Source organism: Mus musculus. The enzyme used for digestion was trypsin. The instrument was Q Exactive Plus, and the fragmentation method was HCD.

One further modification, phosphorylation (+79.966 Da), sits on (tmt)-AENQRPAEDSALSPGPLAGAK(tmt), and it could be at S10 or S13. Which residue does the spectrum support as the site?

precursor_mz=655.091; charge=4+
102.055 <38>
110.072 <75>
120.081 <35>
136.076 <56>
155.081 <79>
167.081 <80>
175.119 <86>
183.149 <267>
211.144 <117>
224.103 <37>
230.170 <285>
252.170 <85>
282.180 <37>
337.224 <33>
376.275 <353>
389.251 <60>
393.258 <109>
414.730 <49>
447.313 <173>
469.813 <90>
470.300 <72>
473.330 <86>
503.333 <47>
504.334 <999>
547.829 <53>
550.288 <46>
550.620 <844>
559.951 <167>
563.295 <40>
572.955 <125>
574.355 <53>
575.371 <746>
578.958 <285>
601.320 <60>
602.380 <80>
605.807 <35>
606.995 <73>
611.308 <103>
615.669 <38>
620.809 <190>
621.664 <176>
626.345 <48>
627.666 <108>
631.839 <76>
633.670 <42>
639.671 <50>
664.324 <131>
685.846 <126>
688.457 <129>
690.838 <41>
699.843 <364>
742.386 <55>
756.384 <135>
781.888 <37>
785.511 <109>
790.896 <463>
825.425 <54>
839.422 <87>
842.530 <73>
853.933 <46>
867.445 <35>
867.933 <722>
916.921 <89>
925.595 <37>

S13 is the modified position, so the peptide reads (tmt)-AENQRPAEDSALS(ph)PGPLAGAK(tmt). Supporting ion data: b(10)^2+ at 664.324, b(11)^2+ at 699.843 and b(12)^2+ at 756.384. Fit: S13, not S10.

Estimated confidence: firm, 99%
Peak assignments: 504.334 -> y(3), 575.371 -> y(4), 867.933 -> b(15)-98^2+, 790.896 -> b(13)-98^2+, 699.843 -> b(11)^2+, 376.275 -> y(1), 230.170 -> whole tag, 183.149 -> int PL-28, 620.809 -> b(9)^2+, 447.313 -> y(2), 756.384 -> b(12)^2+, 664.324 -> b(10)^2+, 688.457 -> y(5), 211.144 -> int PL, 393.258 -> y(6)^2+, 785.511 -> y(6), 916.921 -> b(15)^2+, 839.422 -> b(14)-98^2+, 155.081 -> int PG, 842.530 -> y(7), 470.300 -> y(8)^2+, 414.730 -> b(5)^2+, 690.838 -> b(11)-18^2+, 563.295 -> b(8)^2+, 102.055 -> immonium E, 282.180 -> int PLA